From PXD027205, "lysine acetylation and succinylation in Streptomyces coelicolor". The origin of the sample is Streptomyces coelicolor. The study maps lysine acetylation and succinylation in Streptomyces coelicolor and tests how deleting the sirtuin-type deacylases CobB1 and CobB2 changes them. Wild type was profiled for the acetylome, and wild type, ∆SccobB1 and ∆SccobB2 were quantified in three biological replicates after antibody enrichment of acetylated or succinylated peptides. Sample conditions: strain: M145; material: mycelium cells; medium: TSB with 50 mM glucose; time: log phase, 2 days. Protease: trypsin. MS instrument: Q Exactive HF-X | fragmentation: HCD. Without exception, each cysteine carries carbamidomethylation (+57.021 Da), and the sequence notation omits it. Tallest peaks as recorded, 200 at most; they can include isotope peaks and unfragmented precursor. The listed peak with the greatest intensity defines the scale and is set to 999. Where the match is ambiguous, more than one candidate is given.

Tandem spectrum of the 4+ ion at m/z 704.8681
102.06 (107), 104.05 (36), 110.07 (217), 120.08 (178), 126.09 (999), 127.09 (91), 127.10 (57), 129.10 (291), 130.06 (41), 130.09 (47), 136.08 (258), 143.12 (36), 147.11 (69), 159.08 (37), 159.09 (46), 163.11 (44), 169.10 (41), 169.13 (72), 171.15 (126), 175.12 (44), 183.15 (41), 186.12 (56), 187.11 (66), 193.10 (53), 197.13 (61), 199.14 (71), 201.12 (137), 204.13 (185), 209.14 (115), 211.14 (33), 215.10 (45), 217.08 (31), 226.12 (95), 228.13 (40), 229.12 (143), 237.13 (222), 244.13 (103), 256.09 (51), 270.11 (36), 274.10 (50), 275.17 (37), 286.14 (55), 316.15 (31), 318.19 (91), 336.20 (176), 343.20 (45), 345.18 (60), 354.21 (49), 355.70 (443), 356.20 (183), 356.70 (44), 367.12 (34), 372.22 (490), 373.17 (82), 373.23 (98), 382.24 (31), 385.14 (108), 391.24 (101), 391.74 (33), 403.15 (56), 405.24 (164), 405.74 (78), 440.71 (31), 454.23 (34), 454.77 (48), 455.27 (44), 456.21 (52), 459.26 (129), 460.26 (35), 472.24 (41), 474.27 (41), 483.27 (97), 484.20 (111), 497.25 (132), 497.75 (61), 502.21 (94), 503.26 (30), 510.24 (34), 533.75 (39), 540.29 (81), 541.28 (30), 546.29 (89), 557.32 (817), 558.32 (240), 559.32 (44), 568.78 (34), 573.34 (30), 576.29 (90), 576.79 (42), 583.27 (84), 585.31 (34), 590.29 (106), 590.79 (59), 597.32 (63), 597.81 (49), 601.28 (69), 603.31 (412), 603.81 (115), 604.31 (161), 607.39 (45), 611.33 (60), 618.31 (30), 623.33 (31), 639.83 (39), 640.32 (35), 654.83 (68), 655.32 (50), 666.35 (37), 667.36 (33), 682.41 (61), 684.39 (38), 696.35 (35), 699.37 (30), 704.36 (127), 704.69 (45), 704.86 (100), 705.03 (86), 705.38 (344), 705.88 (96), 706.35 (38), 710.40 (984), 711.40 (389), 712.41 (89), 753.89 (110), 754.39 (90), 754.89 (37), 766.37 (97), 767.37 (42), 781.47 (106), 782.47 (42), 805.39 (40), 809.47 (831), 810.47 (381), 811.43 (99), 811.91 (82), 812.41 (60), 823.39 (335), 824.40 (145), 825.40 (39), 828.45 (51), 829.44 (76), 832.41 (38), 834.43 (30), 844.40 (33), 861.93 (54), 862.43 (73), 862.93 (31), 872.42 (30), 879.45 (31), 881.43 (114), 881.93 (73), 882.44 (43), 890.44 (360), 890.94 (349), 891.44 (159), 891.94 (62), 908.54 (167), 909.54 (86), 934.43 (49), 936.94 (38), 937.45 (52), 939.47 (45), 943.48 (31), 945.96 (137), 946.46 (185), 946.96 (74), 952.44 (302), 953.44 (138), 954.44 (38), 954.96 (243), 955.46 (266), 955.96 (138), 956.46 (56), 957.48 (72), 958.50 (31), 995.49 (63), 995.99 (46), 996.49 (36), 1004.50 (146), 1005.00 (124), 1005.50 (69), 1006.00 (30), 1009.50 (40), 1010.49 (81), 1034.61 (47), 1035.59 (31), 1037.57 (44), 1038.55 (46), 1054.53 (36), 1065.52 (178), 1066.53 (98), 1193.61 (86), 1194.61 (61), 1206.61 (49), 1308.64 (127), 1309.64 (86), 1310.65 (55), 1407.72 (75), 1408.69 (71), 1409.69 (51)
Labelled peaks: 102.06 (E immonium) | 110.07 (H immonium) | 120.08 (F immonium) | 126.09 (K(ac)-17 immonium) | 127.10 (K(ac)-17 immonium M+1) | 129.10 (y1-18) | 130.09 (y1-17) | 136.08 (Y immonium) | 143.12 (K(ac) immonium) | 147.11 (y1) | 159.08 (int(GT)) | 169.10 (int(PA)) | 171.15 (int(VV-28)) | 186.12 (y2-18) | 187.11 (y2-17) | 199.14 (int(VV)) | 201.12 (int(VE-28)) | 204.13 (y2) | 209.14 (a2) | 215.10 (int(DV)) | 217.08 (int(TD)) | 226.12 (int(PAG)) | 228.13 (int(GK[Acetyl])) | 229.12 (int(VE)) | 237.13 (b2) | 244.13 (int(DK)) | 256.09 (int(GTD-18)) | 274.10 (int(GTD)) | 275.17 (y3) | 286.14 (int(VEG)) | 316.15 (int(TDV)) | 318.19 (b3-18) | 336.20 (b3) | 343.20 (int(VDK)) | 354.21 (y4-18) | 355.70 (b6^2) | 356.20 (b6^2 M+1) | 356.70 (b6^2 M+2) | 372.22 (y4) | 373.17 (int(GTDV)) | 373.23 (y4 M+1) | 403.15 (int(EGTD)) | 405.24 (b7^2) | 405.74 (b7^2 M+1) | 454.77 (b8^2) | 455.27 (b8^2 M+1) | 459.26 (y5) | 460.26 (y5 M+1) | 474.27 (int(VFGK[Acetyl])) | 483.27 (b4) | 540.29 (b5) | 546.29 (y6) | 597.32 (y12^2) | 597.81 (y12^2 M+1) | 603.31 (y7) | 604.31 (y7 M+1) | 654.83 (y13^2) | 655.32 (y13^2 M+1) | 710.40 (b6) | 711.40 (b6 M+1) | 712.41 (b6 M+2) | 753.89 (y15^2) | 754.39 (y15^2 M+1) | 754.89 (y15^2 M+2) | 766.37 (y8) | 767.37 (y8 M+1) | 781.47 (a7) | 782.47 (a7 M+1) | 809.47 (b7) | 810.47 (b7 M+1) | 823.39 (y9) | 824.40 (y9 M+1) | 825.40 (y9 M+2) | 861.93 (y17^2) | 862.43 (y17^2 M+1) | 862.93 (y17^2 M+2) | 881.43 (y18-18^2) | 881.93 (y18-18^2 M+1) | 882.44 (y18-18^2 M+2) | 890.44 (y18^2) | 890.94 (y18^2 M+1) | 891.44 (y18^2 M+2) | 891.94 (y18^2 M+3) | 908.54 (b8) | 909.54 (b8 M+1) | 934.43 (y10-18) | 945.96 (y19-18^2) | 946.46 (y19-17^2) | 946.96 (y19-17^2 M+1) | 952.44 (y10) | 953.44 (y10 M+1) | 954.44 (y10 M+2) | 954.96 (y19^2) | 955.46 (y19^2 M+1) | 955.96 (y19^2 M+2) | 956.46 (y19^2 M+3) | 995.49 (y20-18^2) | 995.99 (y20-18^2 M+1) | 996.49 (y20-18^2 M+2) | 1004.50 (y20^2) | 1005.00 (y20^2 M+1) | 1005.50 (y20^2 M+2) | 1006.00 (y20^2 M+3) | 1065.52 (y11) | 1066.53 (y11 M+1) | 1193.61 (y12) | 1194.61 (y12 M+1) | 1308.64 (y13) | 1309.64 (y13 M+1) | 1310.65 (y13 M+2)
Best candidate: HVVFGK[Acetyl]VVEGTDVVDKIEGYGSSPAGK - 0.99
PTMs: acetylation on K6
Formula: C126H198N32O41
Cleavages seen: 23 of 26
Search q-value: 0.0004
Protein match: Peptidyl-prolyl cis-trans isomerase (cypH, Q93J09)
Residues: 126-152
Taxon: Streptomyces coelicolor
Order not shown by the fragments: H1-V2, T11-D12